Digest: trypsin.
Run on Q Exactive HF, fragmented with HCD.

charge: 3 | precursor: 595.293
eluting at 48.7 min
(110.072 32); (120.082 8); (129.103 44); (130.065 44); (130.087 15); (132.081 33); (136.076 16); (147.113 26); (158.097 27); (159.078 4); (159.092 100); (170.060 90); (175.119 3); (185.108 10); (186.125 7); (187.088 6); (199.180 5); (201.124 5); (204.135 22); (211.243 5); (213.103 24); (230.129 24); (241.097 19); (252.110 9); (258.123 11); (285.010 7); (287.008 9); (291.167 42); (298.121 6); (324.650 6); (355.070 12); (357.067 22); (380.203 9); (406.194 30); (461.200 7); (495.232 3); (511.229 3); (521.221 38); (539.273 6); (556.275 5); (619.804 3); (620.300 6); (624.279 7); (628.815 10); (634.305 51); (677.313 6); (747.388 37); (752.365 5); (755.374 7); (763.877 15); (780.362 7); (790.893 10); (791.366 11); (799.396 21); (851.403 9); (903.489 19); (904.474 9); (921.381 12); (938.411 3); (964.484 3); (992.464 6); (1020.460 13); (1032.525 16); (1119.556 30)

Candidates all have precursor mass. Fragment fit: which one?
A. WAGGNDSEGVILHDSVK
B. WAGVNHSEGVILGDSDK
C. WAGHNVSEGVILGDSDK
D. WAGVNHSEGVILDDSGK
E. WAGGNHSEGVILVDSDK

D - WAGVNHSEGVILDDSGK. Matched b and y ion counts: 4 for A, 12 for B, 11 for C, 14 for D and 4 for E.

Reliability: 99%
Identified fragments:
  110.072 imm. H
  129.103 y1-H2O
  130.087 y1-NH3
  147.113 y1
  159.092 imm. W
  186.125 y2-H2O
  204.135 y2
  230.129 a2
  252.110 y5-H2O++
  258.123 b2
  291.167 y3
  324.650 b6-NH3++
  406.194 y4
  461.200 b9-NH3++
  511.229 b5-NH3
  521.221 y5
  619.804 y12-H2O++
  620.300 y12-NH3++
  628.815 y12++
  634.305 y6
  677.313 y13-NH3++
  747.388 y7
  763.877 y15++
  799.396 y16++
  921.381 b9-NH3
  938.411 b9
  1020.460 b10-NH3
  1032.525 y10
  1119.556 y11